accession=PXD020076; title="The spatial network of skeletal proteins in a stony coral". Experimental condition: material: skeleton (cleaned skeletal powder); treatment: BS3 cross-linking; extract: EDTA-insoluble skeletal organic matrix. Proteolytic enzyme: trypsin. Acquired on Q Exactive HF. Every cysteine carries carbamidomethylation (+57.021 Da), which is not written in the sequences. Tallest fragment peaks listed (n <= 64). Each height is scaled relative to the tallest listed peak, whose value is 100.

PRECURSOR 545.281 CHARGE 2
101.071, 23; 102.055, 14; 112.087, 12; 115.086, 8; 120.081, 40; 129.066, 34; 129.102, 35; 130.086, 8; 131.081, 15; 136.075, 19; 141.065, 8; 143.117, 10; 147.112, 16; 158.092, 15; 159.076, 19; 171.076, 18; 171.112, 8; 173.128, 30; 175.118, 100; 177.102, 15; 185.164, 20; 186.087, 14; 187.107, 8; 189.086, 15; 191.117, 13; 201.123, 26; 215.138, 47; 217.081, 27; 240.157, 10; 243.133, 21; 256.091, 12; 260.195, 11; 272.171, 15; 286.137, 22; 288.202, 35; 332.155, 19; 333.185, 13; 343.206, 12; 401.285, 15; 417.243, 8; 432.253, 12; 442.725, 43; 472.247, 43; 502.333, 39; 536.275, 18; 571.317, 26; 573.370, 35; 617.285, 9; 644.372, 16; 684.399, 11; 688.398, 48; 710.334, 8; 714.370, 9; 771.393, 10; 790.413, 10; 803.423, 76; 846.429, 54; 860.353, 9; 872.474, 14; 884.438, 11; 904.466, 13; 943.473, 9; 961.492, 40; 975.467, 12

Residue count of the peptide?
Residue count: 11.

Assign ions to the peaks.
a2 = 101.071, imm R-NH3 = 112.087, b2 = 129.066, internal-GT-CO = 131.081, internal-GT-H2O = 141.065, a3 = 158.092, internal-GT = 159.076, y1 = 175.118, b3 = 186.087, internal-TD-CO = 189.086, internal-TL = 215.138, internal-TD = 217.081, y2 = 288.202, y3 = 401.285, y9-H2O^2 = 472.247, y4 = 502.333, precursor-H2O^2 = 536.275, y5 = 573.370, y6 = 688.398, y7 = 803.423, y8 = 904.466, y9-H2O = 943.473, y9 = 961.492

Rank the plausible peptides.
GAGTDDATLIR
Estimated probability: 99%

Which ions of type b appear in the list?
b2 and b3.

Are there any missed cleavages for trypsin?
Missed cleavages: none.

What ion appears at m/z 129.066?
m/z 129.066 is b2: the first 2 residues (GA), charge 1+.